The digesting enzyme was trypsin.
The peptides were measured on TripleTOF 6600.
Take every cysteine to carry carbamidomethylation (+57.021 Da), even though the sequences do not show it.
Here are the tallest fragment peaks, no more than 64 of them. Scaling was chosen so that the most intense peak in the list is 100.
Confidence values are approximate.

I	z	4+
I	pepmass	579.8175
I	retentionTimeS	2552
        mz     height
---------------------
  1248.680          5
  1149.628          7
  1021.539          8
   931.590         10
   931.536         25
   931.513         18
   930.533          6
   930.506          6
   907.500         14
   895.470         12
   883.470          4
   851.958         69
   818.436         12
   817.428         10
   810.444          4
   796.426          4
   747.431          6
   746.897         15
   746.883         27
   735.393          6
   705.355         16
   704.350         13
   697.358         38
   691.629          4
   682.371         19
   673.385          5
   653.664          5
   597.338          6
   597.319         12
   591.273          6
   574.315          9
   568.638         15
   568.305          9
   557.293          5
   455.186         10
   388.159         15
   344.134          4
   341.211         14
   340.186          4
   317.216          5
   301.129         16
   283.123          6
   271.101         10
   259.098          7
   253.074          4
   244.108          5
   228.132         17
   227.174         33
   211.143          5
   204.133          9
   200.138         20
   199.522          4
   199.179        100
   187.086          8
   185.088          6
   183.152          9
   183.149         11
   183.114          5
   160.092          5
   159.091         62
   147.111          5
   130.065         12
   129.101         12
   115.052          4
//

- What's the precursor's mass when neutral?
  The value is 2315.241 Da, the product of (m/z − 1.00728) and 4.

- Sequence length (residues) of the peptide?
  21 amino acid residues.

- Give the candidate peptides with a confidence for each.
  1. LLGGWSPIEDVKNPHVQEIGK: firm

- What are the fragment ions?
    115.052 internal-GG
  129.101 y1-H2O
  147.111 y1
  159.091 W immonium
  160.092 W immonium isotope
  183.149 internal-PI-CO
  185.088 internal-SP
  199.179 a2
  200.138 internal-VQ-CO
  204.133 y2
  211.143 internal-PI
  227.174 b2
  228.132 internal-VQ
  244.108 internal-GW
  301.129 internal-GGW
  317.216 y3
  340.186 internal-PIE
  341.211 b4
  388.159 internal-GGWS
  557.293 y5-NH3
  568.305 y15^3
  568.638 y15^3 isotope
  574.315 y5
  597.319 y16^3
  673.385 y6
  682.371 y12^2
  697.358 y19^3
  746.897 y13^2
  810.444 y7
  851.958 y15^2
  895.470 y16^2
  907.500 y8
  1021.539 y9
  1149.628 y10

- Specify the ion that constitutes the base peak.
  m/z 199.179 corresponds to a2, i.e. the first 2 residues (LL), charge 1+, minus CO.

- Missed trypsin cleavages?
  1 altogether: after K12.